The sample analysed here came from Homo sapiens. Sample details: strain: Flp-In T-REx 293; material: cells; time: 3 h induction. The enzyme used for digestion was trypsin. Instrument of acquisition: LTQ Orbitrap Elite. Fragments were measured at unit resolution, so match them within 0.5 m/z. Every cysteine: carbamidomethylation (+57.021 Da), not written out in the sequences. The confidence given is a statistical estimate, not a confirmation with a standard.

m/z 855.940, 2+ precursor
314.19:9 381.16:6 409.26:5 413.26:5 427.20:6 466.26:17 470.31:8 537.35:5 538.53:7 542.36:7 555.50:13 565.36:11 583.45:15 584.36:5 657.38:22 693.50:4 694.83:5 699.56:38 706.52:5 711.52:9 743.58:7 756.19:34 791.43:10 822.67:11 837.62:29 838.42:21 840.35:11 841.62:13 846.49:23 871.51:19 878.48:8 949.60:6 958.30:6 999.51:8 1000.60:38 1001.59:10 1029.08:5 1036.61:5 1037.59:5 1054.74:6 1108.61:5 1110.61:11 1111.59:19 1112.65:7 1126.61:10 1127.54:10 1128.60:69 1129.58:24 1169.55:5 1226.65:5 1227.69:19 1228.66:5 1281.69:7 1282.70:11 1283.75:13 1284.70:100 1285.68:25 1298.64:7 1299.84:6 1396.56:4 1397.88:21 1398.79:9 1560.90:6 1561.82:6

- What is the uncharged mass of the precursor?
  1709.865 Da, from (m/z − 1.00728) × 2.

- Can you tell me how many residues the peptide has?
  The peptide has 15 residues.

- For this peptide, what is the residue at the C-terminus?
  Lysine, i.e. K.

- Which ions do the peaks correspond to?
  {"413.26": "y3", "542.36": "y4", "657.38": "y5", "871.51": "y7", "1000.60": "y8", "1128.60": "y9", "1227.69": "y10", "1284.70": "y11", "1397.88": "y12", "699.56": "y12 2+", "756.19": "y13 2+", "791.43": "y14 2+", "314.19": "b3", "583.45": "b6", "711.52": "b7", "1054.74": "b10", "1169.55": "b11", "1298.64": "b12", "1560.90": "b14", "1110.61": "y9-H2O", "1111.59": "y9-NH3", "409.26": "b4-H2O", "466.26": "b5-H2O", "565.36": "b6-H2O", "693.50": "b7-H2O", "1036.61": "b10-H2O", "1281.69": "b12-NH3", "555.50": "a6", "584.36": "b6 isotope", "1001.59": "y8 isotope", "1112.65": "y9-NH3 isotope", "1129.58": "y9 isotope", "1228.66": "y10 isotope", "1285.68": "y11 isotope", "1299.84": "b12 isotope", "1398.79": "y12 isotope", "1561.82": "b14 isotope"}

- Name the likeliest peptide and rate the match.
  EALLGVQEDVDEYVK[Label:2H(4)] (high, 99%)

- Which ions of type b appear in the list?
  b3, b6, b7, b10, b11, b12 and b14.

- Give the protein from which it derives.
  Reticulocalbin-2 (RCN2, Q14257), residues 42 to 56.

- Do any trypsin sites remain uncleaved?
  No missed sites.

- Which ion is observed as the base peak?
  The signal at m/z 1284.70 is annotated y11: the last 11 residues (GVQEDVDEYVK), charge 1+.